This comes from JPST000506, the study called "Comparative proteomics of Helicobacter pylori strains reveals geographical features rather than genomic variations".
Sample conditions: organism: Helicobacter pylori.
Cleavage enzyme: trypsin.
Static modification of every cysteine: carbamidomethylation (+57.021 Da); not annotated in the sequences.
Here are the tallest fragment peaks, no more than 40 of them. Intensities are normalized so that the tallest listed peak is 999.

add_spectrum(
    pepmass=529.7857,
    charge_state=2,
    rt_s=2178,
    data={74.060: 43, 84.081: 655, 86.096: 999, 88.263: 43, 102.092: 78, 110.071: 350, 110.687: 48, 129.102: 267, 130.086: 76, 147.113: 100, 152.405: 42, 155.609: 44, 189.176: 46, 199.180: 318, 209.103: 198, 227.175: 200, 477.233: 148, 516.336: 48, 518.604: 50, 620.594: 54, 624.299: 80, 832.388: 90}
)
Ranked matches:
1. LLAHFSQDK (prob. 98%)
Chemical formula: C48H75N13O14
Monoisotopic mass: 1057.5556 Da
Mass error: +1.1 ppm
Share of listed intensity explained: 88%
Bonds covered: 4 of 8
Protein: DNA polymerase I (polA, P56105)
Taxon: Helicobacter pylori
Precursor neutral mass: 1057.557 Da
Order not shown by the fragments: A3-H4, S6-D8
Fragment matches: 84.081 -> imm K-17; 86.096 -> imm L/I; 110.071 -> imm H; 129.102 -> y1-18; 130.086 -> y1-17; 147.113 -> y1; 199.180 -> a2; 209.103 -> internal AH; 227.175 -> b2; 477.233 -> y4; 624.299 -> y5; 832.388 -> y7